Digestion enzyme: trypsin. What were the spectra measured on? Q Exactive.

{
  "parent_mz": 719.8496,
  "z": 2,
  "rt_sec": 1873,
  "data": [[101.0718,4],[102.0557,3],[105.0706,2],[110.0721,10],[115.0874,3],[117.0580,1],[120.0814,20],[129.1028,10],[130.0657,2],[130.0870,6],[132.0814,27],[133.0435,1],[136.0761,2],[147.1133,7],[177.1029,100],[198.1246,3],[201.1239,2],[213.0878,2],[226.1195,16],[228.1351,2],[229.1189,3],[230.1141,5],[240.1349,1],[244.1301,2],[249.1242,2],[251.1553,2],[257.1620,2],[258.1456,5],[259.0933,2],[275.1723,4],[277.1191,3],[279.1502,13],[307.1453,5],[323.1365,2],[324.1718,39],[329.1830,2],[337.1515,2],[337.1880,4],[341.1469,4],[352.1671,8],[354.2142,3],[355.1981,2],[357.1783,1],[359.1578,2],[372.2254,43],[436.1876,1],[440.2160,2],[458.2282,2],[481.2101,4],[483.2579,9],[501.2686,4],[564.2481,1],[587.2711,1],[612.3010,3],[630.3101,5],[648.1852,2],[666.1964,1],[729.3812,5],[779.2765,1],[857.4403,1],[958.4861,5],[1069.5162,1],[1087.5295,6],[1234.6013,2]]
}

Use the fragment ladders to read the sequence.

Precursor at m/z 719.8496 and 2+, hence neutral mass 1437.685 Da.

y fragments, read from the C-terminus, starting with one water and one proton (19.018):
y1 147.1133: +128.0955 = K
y2 275.1723: +128.0590 = Q
y3 372.2254: +97.0531 = P
y4 501.2686: +129.0432 = E
y5 630.3101: +129.0415 = E
y6 729.3812: +99.0711 = V
y7 857.4403: +128.0591 = Q
y8 958.4861: +101.0458 = T
y9 1087.5295: +129.0434 = E
y10 1234.6013: +147.0718 = F
Interval from the last y ion to the full peptide (MH+): 204.09 = F with the terminal +57.02

From a start of one proton (1.007), the b ions read from the N-terminal end:
b? 352.1671: +351.1598 = a gap (residues unknown)
b? 481.2101: +129.0430 = E

For the matched peptide, [+57.0215]-FFETQVEEPQK, the calculated mass is 1437.678 Da.

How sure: fairly high, 90%
Ion assignments: 101.0718 [immonium Q], 102.0557 [immonium E], 120.0814 [immonium F], 129.1028 [y1-H2O], 130.0870 [y1-NH3], 147.1133 [y1], 177.1029 [a1], 198.1246 [internal PQ-CO], 201.1239 [internal VE-CO], 226.1195 [internal PQ], 228.1351 [internal QV], 229.1189 [internal VE], 230.1141 [internal TQ], 249.1242 [internal FE-CO], 257.1620 [y2-H2O], 258.1456 [y2-NH3], 259.0933 [internal EE], 275.1723 [y2], 277.1191 [internal FE], 307.1453 [y5-NH3 2+], 324.1718 [a2], 329.1830 [internal TQV], 341.1469 [internal ETQ-H2O], 352.1671 [b2], 354.2142 [y3-H2O], 355.1981 [y3-NH3], 357.1783 [internal QVE], 359.1578 [internal ETQ], 372.2254 [y3], 458.2282 [internal ETQV], 481.2101 [b3], 483.2579 [y4-H2O], 501.2686 [y4], 564.2481 [b4-H2O], 612.3010 [y5-H2O], 630.3101 [y5], 729.3812 [y6], 857.4403 [y7], 958.4861 [y8], 1069.5162 [y9-H2O], 1087.5295 [y9], 1234.6013 [y10]